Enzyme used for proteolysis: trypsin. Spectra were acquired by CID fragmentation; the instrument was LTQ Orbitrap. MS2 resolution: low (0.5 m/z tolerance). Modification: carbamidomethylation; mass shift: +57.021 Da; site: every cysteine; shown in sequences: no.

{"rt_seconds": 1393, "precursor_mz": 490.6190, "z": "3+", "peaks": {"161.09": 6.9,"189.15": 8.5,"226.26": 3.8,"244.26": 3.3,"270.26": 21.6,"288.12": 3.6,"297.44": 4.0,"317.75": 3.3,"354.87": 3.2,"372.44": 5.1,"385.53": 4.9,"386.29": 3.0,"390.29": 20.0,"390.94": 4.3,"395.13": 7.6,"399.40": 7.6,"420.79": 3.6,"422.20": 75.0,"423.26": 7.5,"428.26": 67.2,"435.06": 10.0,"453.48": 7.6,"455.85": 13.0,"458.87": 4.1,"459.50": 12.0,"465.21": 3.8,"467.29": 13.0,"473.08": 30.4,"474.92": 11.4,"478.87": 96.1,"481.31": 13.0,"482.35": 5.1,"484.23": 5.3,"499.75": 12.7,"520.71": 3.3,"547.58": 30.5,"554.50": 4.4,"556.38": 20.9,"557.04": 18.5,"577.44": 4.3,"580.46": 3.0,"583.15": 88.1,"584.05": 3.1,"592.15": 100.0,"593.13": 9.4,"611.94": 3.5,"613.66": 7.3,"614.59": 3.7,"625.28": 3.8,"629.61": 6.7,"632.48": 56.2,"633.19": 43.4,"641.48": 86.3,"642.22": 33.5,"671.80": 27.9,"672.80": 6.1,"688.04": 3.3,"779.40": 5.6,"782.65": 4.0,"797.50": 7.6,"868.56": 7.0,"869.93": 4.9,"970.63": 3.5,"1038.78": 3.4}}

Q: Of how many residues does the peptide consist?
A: The peptide is 14 residues long.

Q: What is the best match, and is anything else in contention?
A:
1. STVADKAPAEKKPK	almost certain

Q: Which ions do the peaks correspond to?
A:
161.09 a2
189.15 b2
244.26 y2
270.26 b3-H2O
288.12 b3
372.44 y3
390.29 y7-H2O++
399.40 y7++
428.26 y12+++
435.06 y8++
556.38 y10++
592.15 y11++
632.48 y12-H2O++
641.48 y12++
797.50 y7
868.56 y8
970.63 b10

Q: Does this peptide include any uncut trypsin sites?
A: Yes: after K6 and K11 (2 in all).

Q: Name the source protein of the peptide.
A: Histone H2B (PHAVU_005G015300g, V7BUT2, Phaseolus vulgaris), residues 20 to 33; the same sequence is also encoded elsewhere (other genes: 1).

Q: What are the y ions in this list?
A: y2, y3, y7, y8, y10, y11 and y12.